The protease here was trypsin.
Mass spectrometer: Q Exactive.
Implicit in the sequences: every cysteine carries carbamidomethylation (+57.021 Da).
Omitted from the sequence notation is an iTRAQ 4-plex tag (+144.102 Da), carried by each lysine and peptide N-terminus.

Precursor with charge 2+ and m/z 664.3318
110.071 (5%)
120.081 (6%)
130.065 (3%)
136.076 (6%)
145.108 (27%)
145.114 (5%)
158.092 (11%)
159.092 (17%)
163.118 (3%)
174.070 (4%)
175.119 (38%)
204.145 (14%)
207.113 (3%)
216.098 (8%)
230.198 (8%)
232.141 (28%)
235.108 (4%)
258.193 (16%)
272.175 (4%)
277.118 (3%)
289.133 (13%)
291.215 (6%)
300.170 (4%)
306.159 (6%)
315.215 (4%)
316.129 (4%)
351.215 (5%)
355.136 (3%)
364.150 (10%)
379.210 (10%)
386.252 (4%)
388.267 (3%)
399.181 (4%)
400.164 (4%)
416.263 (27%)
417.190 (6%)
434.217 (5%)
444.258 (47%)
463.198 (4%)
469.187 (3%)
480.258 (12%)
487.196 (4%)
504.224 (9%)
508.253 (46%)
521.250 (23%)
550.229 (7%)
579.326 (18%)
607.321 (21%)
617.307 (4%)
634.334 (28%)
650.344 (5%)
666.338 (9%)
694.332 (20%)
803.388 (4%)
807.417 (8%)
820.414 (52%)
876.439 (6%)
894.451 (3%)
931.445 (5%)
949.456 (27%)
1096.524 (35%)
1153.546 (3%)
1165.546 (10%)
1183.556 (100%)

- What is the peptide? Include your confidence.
  SFEWLSQMR
Match confidence: 99%

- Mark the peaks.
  {"820.41": "y(6)", "508.25": "b(3)", "175.12": "y(1)", "1096.52": "y(8)", "232.14": "b(1)", "634.33": "y(5)", "145.11": "cleaved tag", "949.46": "y(7)", "521.25": "y(4)", "694.33": "b(4)", "159.09": "immonium W", "204.15": "a(1)", "289.13": "y(2)-NH3", "480.26": "a(3)", "158.09": "y(1)-NH3", "379.21": "b(2)", "666.34": "a(4)", "504.22": "y(4)-NH3", "807.42": "b(5)", "216.10": "SQ internal", "120.08": "immonium F", "306.16": "y(2)", "417.19": "y(3)-NH3", "876.44": "b(6)-H2O", "351.22": "a(2)", "931.45": "y(7)-H2O", "434.22": "y(3)", "617.31": "y(5)-NH3", "463.20": "FEW internal", "803.39": "y(6)-NH3", "272.18": "WL-CO internal", "300.17": "WL internal", "316.13": "EW internal", "277.12": "FE internal", "1153.55": "b(8)", "894.45": "b(6)"}

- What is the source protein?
  Cytoplasmic dynein 1 heavy chain 1 (Dync1h1, Q9JHU4), residues 1833 to 1841.

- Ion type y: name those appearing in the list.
  y1, y2, y3, y4, y5, y6, y7 and y8.

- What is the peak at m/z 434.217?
  The identity of the m/z 434.217 peak is y(3): the last 3 residues (QMR), charge 1+.